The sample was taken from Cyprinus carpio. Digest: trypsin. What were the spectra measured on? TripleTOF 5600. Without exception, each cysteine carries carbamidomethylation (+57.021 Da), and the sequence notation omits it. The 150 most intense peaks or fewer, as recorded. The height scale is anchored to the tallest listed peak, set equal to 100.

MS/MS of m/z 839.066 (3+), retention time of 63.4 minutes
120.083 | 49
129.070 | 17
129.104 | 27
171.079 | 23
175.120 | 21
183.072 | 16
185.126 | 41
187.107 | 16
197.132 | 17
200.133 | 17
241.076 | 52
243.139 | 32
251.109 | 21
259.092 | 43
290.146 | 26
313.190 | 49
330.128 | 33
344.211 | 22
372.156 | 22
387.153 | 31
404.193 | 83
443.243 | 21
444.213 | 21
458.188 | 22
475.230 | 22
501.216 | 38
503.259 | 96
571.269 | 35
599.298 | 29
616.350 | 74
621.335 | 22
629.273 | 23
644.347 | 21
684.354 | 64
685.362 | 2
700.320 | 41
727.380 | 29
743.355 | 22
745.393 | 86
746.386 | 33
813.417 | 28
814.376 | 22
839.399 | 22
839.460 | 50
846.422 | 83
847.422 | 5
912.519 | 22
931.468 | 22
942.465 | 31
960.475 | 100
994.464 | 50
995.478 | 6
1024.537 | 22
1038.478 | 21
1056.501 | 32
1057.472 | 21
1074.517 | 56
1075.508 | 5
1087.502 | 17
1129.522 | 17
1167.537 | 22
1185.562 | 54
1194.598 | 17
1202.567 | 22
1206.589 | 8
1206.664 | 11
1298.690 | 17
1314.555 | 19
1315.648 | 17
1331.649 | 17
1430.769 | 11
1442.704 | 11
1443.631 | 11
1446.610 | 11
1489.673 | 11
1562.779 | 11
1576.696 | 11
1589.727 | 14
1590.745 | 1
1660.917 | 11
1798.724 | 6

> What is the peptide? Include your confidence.
IAQLEEELEEEQNNTELVNDR [99%]

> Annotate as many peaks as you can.
175.120  y1
185.126  b2
259.092  EE internal
290.146  y2
313.190  b3
387.153  EEQ internal
404.193  y3
501.216  LEEE internal
503.259  y4
616.350  y5
684.354  b6
685.362  b6 isotope
727.380  y6-H2O
745.393  y6
846.422  y7
847.422  y7 isotope
942.465  y8-H2O
960.475  y8
1056.501  y9-H2O
1057.472  y9-NH3
1074.517  y9
1167.537  b10-NH3
1185.562  y10-NH3
1202.567  y10
1443.631  y12-NH3
1589.727  y13

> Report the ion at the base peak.
At m/z 960.475: y8, corresponding to the last 8 residues (NTELVNDR), charge 1+.